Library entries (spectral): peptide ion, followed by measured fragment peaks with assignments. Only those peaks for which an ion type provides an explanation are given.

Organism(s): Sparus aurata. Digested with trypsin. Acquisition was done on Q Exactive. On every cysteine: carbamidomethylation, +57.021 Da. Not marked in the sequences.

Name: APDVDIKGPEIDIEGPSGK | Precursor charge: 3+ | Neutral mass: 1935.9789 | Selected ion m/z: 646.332
mass	I	annotation
141.102	81	a_2
147.112	92	y_1
169.096	57	b_2
186.123	22	y_2-H2O
187.107	64	y_2-NH3
204.133	33	y_2
284.123	57	b_3
312.154	28	PDV internal
330.127	61	DVD internal
388.216	33	y_4
427.181	46	PDVD internal
443.209	23	DVDI internal
445.238	86	y_5
574.280	51	y_6
622.651	78	y_18+++
663.844	51	y_13++
687.364	50	y_7
777.900	26	y_15++
778.403	33	b_8-H2O
802.390	69	y_8
827.435	32	y_16++
884.947	67	y_17++
915.474	26	y_9
1141.568	41	y_11
1198.589	100	y_12
Estimated confidence: 99%

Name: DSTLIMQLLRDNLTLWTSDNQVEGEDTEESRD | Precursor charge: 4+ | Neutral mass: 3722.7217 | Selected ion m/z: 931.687
mass	I	annotation
272.174	4	LW-CO internal
286.102	44	b_3-H2O
288.133	6	WT internal
290.145	8	y_2
300.169	5	LW internal
304.113	22	b_3
317.107	4	SDN internal
358.135	6	DNQ internal
377.176	30	y_3
389.201	4	a_4
399.185	28	b_4-H2O
417.196	34	b_4
418.155	7	TSDN internal
445.165	8	SDNQ internal
499.262	7	LRDN internal
506.219	30	y_4
512.271	5	b_5-H2O
530.280	19	b_5
635.259	20	y_5
643.841	5	b_11++
661.319	5	b_6
700.859	6	b_12++
736.307	43	y_6
757.401	19	b_13++
789.378	5	b_7
798.924	7	b_14-H2O++
799.419	10	b_14-NH3++
807.925	5	b_14++
851.333	42	y_7
855.960	5	b_15-NH3++
885.440	5	b_8-NH3
902.459	11	b_8
957.512	5	b_16++
980.374	17	y_8
1019.387	8	y_9-H2O
1037.396	98	y_9
1148.429	27	y_10-H2O
1166.440	100	y_10
1171.639	10	b_10
1265.501	37	y_11
1286.671	5	b_11
1287.664	7	b_11 iso1
1376.535	5	y_12-NH3
1400.716	11	b_12
1507.601	4	y_13
1513.799	13	b_13
1596.830	6	b_14-H2O
1614.848	10	b_14
1709.669	5	y_15
1727.940	16	b_15
1914.000	5	b_16
Estimated confidence: 99%

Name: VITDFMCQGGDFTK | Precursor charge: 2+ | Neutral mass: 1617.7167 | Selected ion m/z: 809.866
mass	I	annotation
120.080	39	imm F
129.102	15	y_1-H2O
130.086	9	y_1-NH3
133.042	4	imm C(cam)
147.112	18	y_1
185.164	100	a_2
189.086	5	TD-CO internal
197.127	3	IT-H2O internal
213.159	53	b_2
215.138	6	IT internal
217.081	19	TD internal
230.149	3	y_2-H2O
235.107	8	DF-CO internal
248.159	12	y_2
263.102	6	DF internal
289.095	6	CQ internal
312.154	3	ITD-H2O internal
314.205	5	b_3
330.164	4	ITD internal
364.148	29	TDF internal
395.227	16	y_3
429.232	7	b_4
495.189	4	TDFM internal
510.254	4	y_4
567.275	10	y_5
576.301	3	b_5
624.296	32	y_6
734.344	3	y_7-H2O
735.326	12	y_7-NH3
752.353	12	y_7
894.377	3	y_8-H2O
895.360	7	y_8-NH3
912.383	47	y_8
1043.423	37	y_9
1190.491	23	y_10
1305.520	20	y_11
1388.554	4	y_12-H2O
1389.552	4	y_12-H2O iso1
1406.564	53	y_12
Estimated confidence: 99%